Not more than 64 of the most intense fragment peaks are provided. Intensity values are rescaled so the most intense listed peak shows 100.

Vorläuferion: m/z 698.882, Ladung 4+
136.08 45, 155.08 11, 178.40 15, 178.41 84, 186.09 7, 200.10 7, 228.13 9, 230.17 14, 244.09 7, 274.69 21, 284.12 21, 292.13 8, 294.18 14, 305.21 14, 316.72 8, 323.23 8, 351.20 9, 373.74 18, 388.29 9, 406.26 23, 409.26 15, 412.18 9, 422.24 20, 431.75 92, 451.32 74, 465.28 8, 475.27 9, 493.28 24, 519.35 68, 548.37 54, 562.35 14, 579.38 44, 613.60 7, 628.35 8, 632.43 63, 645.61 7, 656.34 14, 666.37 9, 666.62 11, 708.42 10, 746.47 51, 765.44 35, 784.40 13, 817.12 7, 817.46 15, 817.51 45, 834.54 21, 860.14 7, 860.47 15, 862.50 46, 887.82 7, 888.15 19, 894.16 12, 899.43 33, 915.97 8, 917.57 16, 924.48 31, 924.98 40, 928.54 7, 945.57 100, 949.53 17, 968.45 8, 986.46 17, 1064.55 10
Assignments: 451.32: y1 +K[TMTpro]; 579.38: y2 +Q; 708.42: y3 +E; 765.44: y4 +G; 862.50: y5 +P; 431.75: y5++; 949.53: y6 +S; 475.27: y6++; 1064.55: y7 +D; 924.48: y15++; 406.26: b1 +[TMTpro]-T; 519.35: b2 +L; 632.43: b3 +L; 746.47: b4 +N; 817.51: b5 +A; 945.57: b6 +Q; 562.35: y2-NH3; 915.97: y15-NH3++; 928.54: b6-NH3; 917.57: a6; 155.08: internal PG; 186.09: internal NA; 200.10: internal AQ; 228.13: internal LN; 244.09: internal QD; 284.12: internal PGE; 292.13: internal YQ; 294.18: internal PPV; 351.20: internal PPVG; 412.18: internal PGEQ; 422.24: internal QPPV; 493.28: internal PPVGAA; 136.08: Imm-Y; 305.21: whole tag; 924.98: y15++ isotope
Call: [TMTpro]-TLLNAQPPVGAAYQDSPGEQK[TMTpro] (0.99)
Modifications: a TMTpro tag on the N-terminus and a TMTpro tag on K21
Chemical formula: C111[13C]14H200N28[15N]4O39
Calculated monoisotopic mass: 2791.5002 Da
Explained intensity: 68%
Bonds covered: 13 of 20
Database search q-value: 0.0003
Precursor neutral mass: 2791.499 Da
Residues whose order the peaks leave open: P7-Q14

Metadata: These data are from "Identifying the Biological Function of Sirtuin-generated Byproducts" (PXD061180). The analysed material came from Homo sapiens. Recorded for this sample: strain: HCT116; material: cell lysate; extract: soluble fraction after 48-58 °C heat gradient; multiplexed treatments: water control, O-acetyl-ADP-ribose, ADP-ribose, nicotinamide, NAD, AMP (1 mM each). The proteins underwent trypsin digestion. Spectra were recorded on Orbitrap Fusion Lumos using HCD fragmentation.